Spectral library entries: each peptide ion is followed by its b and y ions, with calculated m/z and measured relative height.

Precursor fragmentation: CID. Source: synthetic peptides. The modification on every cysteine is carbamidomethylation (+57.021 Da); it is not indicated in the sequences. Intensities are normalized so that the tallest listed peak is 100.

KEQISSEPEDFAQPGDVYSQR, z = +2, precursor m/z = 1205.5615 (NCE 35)
386.203 1 b3
390.210 2 y3
499.287 2 b4
553.273 3 y4
560.773 1 y10 2+
572.262 1 b10 2+
586.320 2 b5
634.307 1 y11 2+
652.341 24 y5
673.352 2 b6
756.342 2 y13 2+
767.368 4 y6
793.870 1 b14 2+
802.394 19 b7
804.868 1 y14 2+
824.390 1 y7
879.894 1 b16 2+
899.447 1 b8
912.905 1 y16 2+
921.442 100 y8
929.429 1 b17 2+
956.421 1 y17 2+
1010.960 2 b18 2+
1012.963 1 y18 2+
1028.490 6 b9
1049.501 16 y9
1054.476 1 b19 2+
1076.993 1 y19 2+
1118.506 1 b20 2+
1120.538 13 y10
1141.514 10 y20 2+
1143.516 35 b10
1267.607 52 y11
1290.585 8 b11
1361.622 15 b12
1382.634 8 y12
1489.681 50 b13
1511.676 2 y13
1586.733 1 b14
1608.729 69 y14
1737.771 7 y15
1758.782 14 b16
1824.803 7 y16
1857.850 5 b17
1911.836 14 y17

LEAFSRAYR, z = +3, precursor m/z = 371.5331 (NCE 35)
169.595 1 y2 2+
175.119 2 y1
205.113 1 y3 2+
243.134 15 b2
283.164 1 y4 2+
314.171 1 b3
326.680 1 y5 2+
338.182 1 y2
388.208 3 b7 2+
400.214 4 y6 2+
409.219 1 y3
435.733 100 y7 2+
461.239 1 b4
500.254 27 y8 2+
548.271 1 b5
565.320 1 y4

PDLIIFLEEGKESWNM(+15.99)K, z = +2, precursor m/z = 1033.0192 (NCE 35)
294.148 1 y2
326.171 21 b3
408.191 11 y3
439.255 35 b4
498.234 3 y8 2+
552.339 32 b5
562.756 1 y9 2+
594.270 17 y4
627.277 6 y10 2+
628.350 5 b11 2+
681.302 54 y5
692.872 5 b12 2+
699.408 47 b6
736.388 8 b13 2+
757.353 12 y12 2+
810.345 36 y6
812.492 38 b7
829.427 17 b14 2+
870.437 19 y14 2+
886.449 28 b15 2+
926.979 60 y15 2+
938.440 25 y7
941.534 33 b8
959.966 25 b16 2+
984.493 30 y16 2+
995.461 100 y8
1070.577 33 b9
1124.504 48 y9
1127.598 22 b10
1253.547 60 y10
1255.693 26 b11
1366.631 59 y11
1384.736 40 b12
1471.768 23 b13
1513.699 94 y12
1626.783 37 y13
1657.847 26 b14
1739.867 2 y14
1771.890 11 b15
1918.926 3 b16
1967.978 2 y16

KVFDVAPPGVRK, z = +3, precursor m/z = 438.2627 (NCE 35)
147.113 1 y1
188.123 1 b3 2+
228.171 1 b2
230.156 1 y4 2+
278.682 2 y5 2+
295.171 1 b5 2+
303.214 1 y2
327.208 100 y6 2+
330.689 2 b6 2+
362.727 4 y7 2+
375.239 1 b3
379.216 2 b7 2+
402.282 1 y3
412.261 9 y8 2+
456.253 3 b9 2+
459.304 3 y4
469.775 1 y9 2+
490.266 5 b4
543.309 9 y10 2+
556.357 57 y5
583.838 2 b11 2+
589.334 11 b5
592.843 26 y11 2+
653.409 16 y6
660.372 34 b6
724.446 1 y7
757.424 1 b7
823.515 1 y8
911.499 1 b9
938.542 1 y9

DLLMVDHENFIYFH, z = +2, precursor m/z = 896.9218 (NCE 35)
303.145 25 y2
342.202 17 b3
466.208 42 y3
473.243 9 b4
477.223 4 b8 2+
485.227 4 y7 2+
534.245 4 b9 2+
553.756 12 y8 2+
572.311 8 b5
579.293 16 y4
607.779 16 b10 2+
611.270 9 y9 2+
660.804 15 y10 2+
664.321 10 b11 2+
687.338 16 b6
726.324 57 y11 2+
726.361 57 y5
745.853 12 b12 2+
782.866 43 y12 2+
819.387 24 b13 2+
824.397 36 b7
839.408 41 y13 2+
840.404 100 y6
953.440 21 b8
969.446 26 y7
1067.483 20 b9
1106.505 35 y8
1214.551 47 b10
1221.532 60 y9
1320.601 32 y10
1327.635 95 b11
1451.641 11 y11
1490.698 68 b12
1564.725 2 y12
1637.767 82 b13

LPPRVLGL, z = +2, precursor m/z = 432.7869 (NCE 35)
132.102 1 y1
189.123 4 y2
211.144 22 b2
279.192 1 y5 2+
282.187 1 b5 2+
302.207 3 y3
308.197 1 b3
327.719 7 y6 2+
338.729 7 b6 2+
367.240 5 b7 2+
376.245 97 y7 2+
401.276 1 y4
464.298 1 b4
557.377 1 y5
563.366 2 b5
654.430 100 y6
676.450 8 b6
733.472 4 b7
751.482 6 y7

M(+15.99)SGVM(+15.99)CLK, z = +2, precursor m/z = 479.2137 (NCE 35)
147.113 12 y1
235.075 41 b2
260.197 7 y2
284.135 2 y4 2+
292.096 10 b3
333.669 2 y5 2+
362.180 4 y6 2+
391.165 21 b4
405.696 4 y7 2+
420.228 34 y3
538.200 8 b5
567.263 83 y4
666.331 27 y5
698.231 3 b6
723.353 100 y6
810.385 25 y7
811.315 26 b7

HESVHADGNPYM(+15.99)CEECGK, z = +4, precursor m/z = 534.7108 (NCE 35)
197.428 1 b5 3+
204.134 2 y2
221.107 1 b6 3+
227.108 1 b4 2+
247.107 1 y4 2+
259.449 3 b7 3+
267.109 1 b2
278.456 1 b8 3+
295.638 1 b5 2+
311.629 1 y5 2+
331.156 1 b6 2+
348.821 7 b10 3+
354.141 1 b3
364.165 4 y3
388.670 12 b7 2+
391.644 8 y6 2+
403.176 25 b11 3+
417.180 1 b8 2+
452.188 100 b12 3+
465.162 23 y7 2+
474.202 84 b9 2+
493.208 8 y4
505.531 5 b13 3+
522.728 30 b10 2+
546.693 1 y8 2+
548.545 2 b14 3+
590.268 6 b5
591.560 5 b15 3+
594.901 1 y15 3+
604.260 40 b11 2+
622.250 8 y5
644.903 1 b16 3+
652.241 1 y10 2+
663.910 1 b17 3+
677.778 22 b12 2+
782.281 44 y6
822.314 2 b14 2+
833.354 1 b8
842.313 1 y14 2+
886.836 1 b15 2+
929.316 35 y7
947.397 1 b9
1092.380 1 y8

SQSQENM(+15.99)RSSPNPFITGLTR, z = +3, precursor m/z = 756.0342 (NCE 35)
216.098 2 b2
274.164 1 y5 2+
276.167 4 y2
303.130 1 b3
389.251 3 y3
404.240 1 y7 2+
431.188 9 b4
446.272 25 y4
452.766 33 y8 2+
489.209 9 b8 2+
509.788 6 y9 2+
547.320 40 y5
558.314 75 y10 2+
560.231 81 b5
576.241 16 b10 2+
624.767 11 b11 2+
645.346 2 y12 2+
660.404 44 y6
674.274 6 b6
681.789 41 b12 2+
723.397 15 y13 2+
730.315 8 b13 2+
796.914 17 y14 2+
803.849 11 b14 2+
807.472 10 y7
821.309 3 b7
853.936 29 y15 2+
860.391 17 b15 2+
904.525 100 y8
910.915 9 b16 2+
939.426 6 b17 2+
977.411 4 b8
982.486 34 y17 2+
1018.568 12 y9
1046.492 3 b19 2+
1064.443 5 b9
1090.032 1 y19 2+
1115.621 32 y10
1151.475 54 b10
1202.653 4 y11
1248.527 2 b11
1289.685 2 y12
1362.570 10 b12

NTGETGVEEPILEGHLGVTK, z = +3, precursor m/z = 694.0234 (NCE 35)
216.098 4 b2
248.160 1 y2
259.171 1 y5 2+
273.119 1 b3
327.700 1 y6 2+
347.229 1 y3
356.211 1 y7 2+
402.162 4 b4
404.250 1 y4
420.732 1 y8 2+
477.274 2 y9 2+
503.210 3 b5
517.334 1 y5
533.816 1 y10 2+
560.231 2 b6
582.343 7 y11 2+
646.864 5 y12 2+
654.393 1 y6
659.299 2 b7
711.385 24 y13 2+
711.415 24 y7
760.920 10 y14 2+
782.368 1 b15 2+
788.342 1 b8
789.430 40 y15 2+
839.954 61 y16 2+
840.457 61 y8
867.421 1 b17 2+
904.475 9 y17 2+
917.385 1 b9
932.986 100 y18 2+
953.541 3 y9
967.479 2 b19 2+
983.510 2 y19 2+
1014.437 1 b10
1066.625 1 y10
1127.521 1 b11
1163.678 2 y11
1240.606 1 b12
1292.721 1 y12
1369.648 1 b13
1421.763 1 y13